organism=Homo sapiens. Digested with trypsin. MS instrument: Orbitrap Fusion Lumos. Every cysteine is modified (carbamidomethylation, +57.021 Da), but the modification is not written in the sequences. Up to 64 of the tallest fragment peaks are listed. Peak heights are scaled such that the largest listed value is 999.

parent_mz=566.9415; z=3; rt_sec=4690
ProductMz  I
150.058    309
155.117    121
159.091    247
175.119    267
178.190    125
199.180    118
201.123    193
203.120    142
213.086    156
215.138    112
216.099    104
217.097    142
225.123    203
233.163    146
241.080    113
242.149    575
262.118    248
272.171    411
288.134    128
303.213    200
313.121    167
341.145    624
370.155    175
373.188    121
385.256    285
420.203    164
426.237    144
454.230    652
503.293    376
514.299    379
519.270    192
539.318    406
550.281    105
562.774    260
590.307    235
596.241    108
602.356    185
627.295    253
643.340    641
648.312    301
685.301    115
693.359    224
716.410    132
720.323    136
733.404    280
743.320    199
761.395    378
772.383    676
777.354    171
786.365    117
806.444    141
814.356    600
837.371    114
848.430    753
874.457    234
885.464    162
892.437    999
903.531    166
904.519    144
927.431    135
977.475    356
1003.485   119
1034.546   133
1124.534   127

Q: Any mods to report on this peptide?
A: No, there is none to report.

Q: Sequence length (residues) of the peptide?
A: Length: 14 residues.

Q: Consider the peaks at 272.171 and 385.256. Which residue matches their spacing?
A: gap=113.085; residue=leucine or isoleucine (L/I); residue mass=113.084

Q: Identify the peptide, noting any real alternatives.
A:
1) MTHPEFAIEEELPR | high, 99%

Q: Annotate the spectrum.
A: 175.119 -> y1, 272.171 -> y2, 370.155 -> b3, 385.256 -> y3, 514.299 -> y4, 596.241 -> b5, 643.340 -> y5, 743.320 -> b6, 772.383 -> y6, 814.356 -> b7, 885.464 -> y7, 927.431 -> b8

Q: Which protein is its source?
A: Plasma membrane calcium-transporting ATPase 4 (ATP2B4, P23634), residues 1167 to 1180.

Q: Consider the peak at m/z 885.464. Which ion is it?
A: m/z 885.464 is identified as y7, representing the last 7 residues (IEEELPR), charge 1+.

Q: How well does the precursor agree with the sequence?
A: The error is -3.3 ppm, given a calculated m/z of 566.9434.

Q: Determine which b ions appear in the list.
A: b3, b5, b6, b7 and b8.